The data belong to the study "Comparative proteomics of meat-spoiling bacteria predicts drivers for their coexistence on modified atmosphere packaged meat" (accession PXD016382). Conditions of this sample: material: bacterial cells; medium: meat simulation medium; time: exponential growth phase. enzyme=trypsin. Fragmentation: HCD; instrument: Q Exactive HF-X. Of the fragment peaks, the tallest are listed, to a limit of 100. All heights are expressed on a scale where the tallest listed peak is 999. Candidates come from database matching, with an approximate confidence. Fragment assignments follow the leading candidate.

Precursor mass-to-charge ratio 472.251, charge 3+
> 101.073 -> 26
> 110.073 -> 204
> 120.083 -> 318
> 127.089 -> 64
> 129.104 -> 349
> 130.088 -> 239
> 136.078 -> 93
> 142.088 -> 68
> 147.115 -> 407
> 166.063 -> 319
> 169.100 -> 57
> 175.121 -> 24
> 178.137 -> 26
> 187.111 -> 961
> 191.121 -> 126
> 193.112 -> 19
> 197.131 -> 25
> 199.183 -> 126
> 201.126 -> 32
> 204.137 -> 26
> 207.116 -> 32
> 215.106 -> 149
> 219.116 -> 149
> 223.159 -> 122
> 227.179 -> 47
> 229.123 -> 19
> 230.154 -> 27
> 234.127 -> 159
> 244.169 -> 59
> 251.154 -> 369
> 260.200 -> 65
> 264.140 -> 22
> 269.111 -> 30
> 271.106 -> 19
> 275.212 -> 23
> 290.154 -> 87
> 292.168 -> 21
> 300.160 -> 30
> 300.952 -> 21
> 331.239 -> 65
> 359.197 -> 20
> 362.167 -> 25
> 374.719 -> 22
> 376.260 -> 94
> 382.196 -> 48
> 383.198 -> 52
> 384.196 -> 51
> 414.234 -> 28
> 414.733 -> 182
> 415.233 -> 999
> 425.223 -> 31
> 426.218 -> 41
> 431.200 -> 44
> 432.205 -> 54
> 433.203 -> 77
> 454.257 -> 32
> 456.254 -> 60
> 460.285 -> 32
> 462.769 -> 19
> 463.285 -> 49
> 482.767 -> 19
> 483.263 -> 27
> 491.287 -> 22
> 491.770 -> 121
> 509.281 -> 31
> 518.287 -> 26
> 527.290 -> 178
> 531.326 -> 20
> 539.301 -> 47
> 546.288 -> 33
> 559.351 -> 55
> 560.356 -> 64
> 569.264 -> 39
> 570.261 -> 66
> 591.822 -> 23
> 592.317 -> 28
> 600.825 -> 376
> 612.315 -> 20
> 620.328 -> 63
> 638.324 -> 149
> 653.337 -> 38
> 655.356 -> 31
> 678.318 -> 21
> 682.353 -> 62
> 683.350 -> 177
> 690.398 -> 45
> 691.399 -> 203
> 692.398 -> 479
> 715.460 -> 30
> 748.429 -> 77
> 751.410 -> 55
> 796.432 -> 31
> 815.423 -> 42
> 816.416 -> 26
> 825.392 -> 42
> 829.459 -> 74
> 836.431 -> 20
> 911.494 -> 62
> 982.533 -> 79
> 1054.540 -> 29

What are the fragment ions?
120.083	Imm-F
129.104	y1-H2O
130.088	y1-NH3
136.078	Imm-Y
147.115	y1
187.111	a2
215.106	b2
275.212	y2
290.154	int(FAA)
374.719	y6^2
376.260	y3
456.254	y7^2
482.767	y8-H2O^2
491.287	y4
491.770	y8^2
518.287	y9-H2O^2
527.290	y9^2
591.822	y10-H2O^2
592.317	y10-NH3^2
600.825	y10^2
620.328	y5
748.429	y6
911.494	y7
982.533	y8

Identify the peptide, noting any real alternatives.
- DVFAAYKEDTKK: very strong, 99%
Likely co-fragmented peptide: IHMVEAIK, charge 2, m/z 470.78; its peaks: b2 251.154, y2 260.200, y3 331.239, b3 382.196, y4 460.285, y5 559.351, y6 690.398